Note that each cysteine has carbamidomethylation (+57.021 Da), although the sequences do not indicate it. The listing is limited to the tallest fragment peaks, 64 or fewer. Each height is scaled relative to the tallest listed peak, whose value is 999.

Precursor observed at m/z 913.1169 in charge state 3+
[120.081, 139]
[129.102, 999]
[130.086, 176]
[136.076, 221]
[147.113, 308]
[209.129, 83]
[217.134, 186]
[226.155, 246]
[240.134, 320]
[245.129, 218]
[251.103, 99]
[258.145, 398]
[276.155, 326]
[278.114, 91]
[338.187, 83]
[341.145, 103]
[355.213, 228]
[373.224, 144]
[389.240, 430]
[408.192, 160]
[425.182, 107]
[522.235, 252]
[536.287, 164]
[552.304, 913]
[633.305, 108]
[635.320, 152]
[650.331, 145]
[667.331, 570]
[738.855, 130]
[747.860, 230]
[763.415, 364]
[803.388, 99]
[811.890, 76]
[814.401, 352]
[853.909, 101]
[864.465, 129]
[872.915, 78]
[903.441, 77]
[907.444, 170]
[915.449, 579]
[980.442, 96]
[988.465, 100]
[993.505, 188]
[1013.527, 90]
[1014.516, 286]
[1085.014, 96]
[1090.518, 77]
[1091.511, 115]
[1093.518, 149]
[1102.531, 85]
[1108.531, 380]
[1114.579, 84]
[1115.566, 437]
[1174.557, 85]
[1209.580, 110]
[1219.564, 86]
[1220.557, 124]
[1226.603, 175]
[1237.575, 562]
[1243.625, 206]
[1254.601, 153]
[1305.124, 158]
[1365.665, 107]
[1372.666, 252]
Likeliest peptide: KPFYNITEDEKEQTVTFN[Deamidated]YLEK
Probability: 99%
Modified residues: deamidation on N18
Share of listed intensity explained: 90%
Bond coverage: 21 of 21
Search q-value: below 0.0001
Measured neutral mass: 2736.329 Da
Residues whose order the peaks leave open: none
Peak identities: 147.113 (y1); 276.155 (y2); 389.240 (y3); 552.304 (y4); 667.331 (y5); 814.401 (y6); 915.449 (y7); 1014.516 (y8); 1115.566 (y9); 1243.625 (y10); 1372.666 (y11); 872.915 (y14^2); 1305.124 (y21^2); 226.155 (b2); 373.224 (b3); 536.287 (b4); 650.331 (b5); 763.415 (b6); 864.465 (b7); 993.505 (b8); 1108.531 (b9); 1237.575 (b10); 1365.665 (b11); 747.860 (b12^2); 811.890 (b13^2); 1093.518 (b18^2); 129.102 (y1-18); 130.086 (y1-17); 258.145 (y2-18); 1226.603 (y10-17); 1174.557 (y19-17^2); 209.129 (b2-17); 355.213 (b3-18); 633.305 (b5-17); 1090.518 (b9-18); 1091.511 (b9-17); 1219.564 (b10-18); 1220.557 (b10-17); 738.855 (b12-18^2); 903.441 (b15-17^2); 1085.014 (b18-17^2); 1209.580 (a10); 907.444 (precursor-17^3); 217.134 (internal PF-28); 245.129 (internal PF); 278.114 (internal YN); 408.192 (internal PFY); 425.182 (internal FYN); 522.235 (internal PFYN); 635.320 (internal PFYNI); 120.081 (immonium F); 136.076 (immonium Y)

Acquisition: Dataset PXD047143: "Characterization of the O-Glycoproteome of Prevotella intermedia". Derived from Prevotella intermedia ATCC 25611 = DSM 20706. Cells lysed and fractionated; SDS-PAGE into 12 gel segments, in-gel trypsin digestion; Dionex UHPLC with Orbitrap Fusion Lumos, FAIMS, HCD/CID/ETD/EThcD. Sample details: strain: ATCC 25611. Digest: trypsin. The measurements were made on Orbitrap Fusion Lumos.